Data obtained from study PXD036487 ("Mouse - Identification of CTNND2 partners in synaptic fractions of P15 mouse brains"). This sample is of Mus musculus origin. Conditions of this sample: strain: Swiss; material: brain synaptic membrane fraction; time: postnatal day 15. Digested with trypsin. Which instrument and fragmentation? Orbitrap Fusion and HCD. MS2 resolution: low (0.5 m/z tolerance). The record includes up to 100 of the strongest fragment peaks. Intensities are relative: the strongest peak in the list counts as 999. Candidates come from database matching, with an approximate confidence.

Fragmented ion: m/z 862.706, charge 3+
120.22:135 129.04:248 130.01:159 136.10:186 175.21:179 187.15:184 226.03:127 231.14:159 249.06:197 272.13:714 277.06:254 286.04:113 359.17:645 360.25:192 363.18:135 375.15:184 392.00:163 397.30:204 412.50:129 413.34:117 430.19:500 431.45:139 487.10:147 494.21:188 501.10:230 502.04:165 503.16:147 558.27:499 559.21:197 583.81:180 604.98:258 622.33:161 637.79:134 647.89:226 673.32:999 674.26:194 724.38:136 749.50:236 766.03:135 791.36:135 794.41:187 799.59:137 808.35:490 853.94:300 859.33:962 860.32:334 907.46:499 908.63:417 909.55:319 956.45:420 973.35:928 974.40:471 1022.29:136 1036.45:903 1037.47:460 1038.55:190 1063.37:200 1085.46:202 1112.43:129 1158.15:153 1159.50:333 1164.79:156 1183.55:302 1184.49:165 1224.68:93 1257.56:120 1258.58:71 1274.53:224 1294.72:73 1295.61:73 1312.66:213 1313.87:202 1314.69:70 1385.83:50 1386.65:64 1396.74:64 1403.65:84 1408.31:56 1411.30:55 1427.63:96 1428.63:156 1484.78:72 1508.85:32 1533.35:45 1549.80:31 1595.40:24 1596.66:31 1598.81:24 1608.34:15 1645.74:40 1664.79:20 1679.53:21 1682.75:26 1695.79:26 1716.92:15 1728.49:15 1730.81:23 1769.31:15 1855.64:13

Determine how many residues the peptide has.
A total of 24 residues.

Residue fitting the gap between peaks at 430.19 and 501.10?
Gap of 70.91 observed, consistent with residue mass 71.04 for alanine (A).

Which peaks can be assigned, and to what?
  136.10 Imm-Y
  175.21 y1
  272.13 y2
  359.17 y3
  360.25 y3 13C
  363.18 b3
  430.19 y4
  487.10 y10^2
  494.21 b4
  501.10 y5
  558.27 y6
  559.21 y6 13C
  622.33 b5
  637.79 y13^2
  673.32 y7
  674.26 y7 13C
  791.36 b7-NH3
  808.35 b7
  859.33 y9
  860.32 y9 13C
  907.46 b8
  973.35 y10
  974.40 y10 13C
  1036.45 b9
  1037.47 b9 13C
  1085.46 y11-NH3
  1112.43 y21^2
  1158.15 b22^2
  1159.50 y12
  1183.55 b10
  1184.49 b10 13C
  1274.53 y13
  1295.61 b11-NH3
  1312.66 b11
  1403.65 y14
  1427.63 b12
  1484.78 b13
  1596.66 b14-NH3
  1679.53 y16

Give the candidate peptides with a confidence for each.
KAYMQGEVEFEDGENGEDGAASPR (99%)

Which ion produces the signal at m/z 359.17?
mz=359.17; ion=y3; description=the last 3 residues (SPR), charge 1+

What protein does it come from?
Inositol 1,4,5-trisphosphate-gated calcium channel ITPR1 (Itpr1, P11881), residues 2126 to 2149.

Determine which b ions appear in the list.
b3, b4, b5, b7, b8, b9, b10, b11, b12, b13 and b22.

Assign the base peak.
The signal at m/z 673.32 corresponds to y7, namely the last 7 residues (DGAASPR), charge 1+.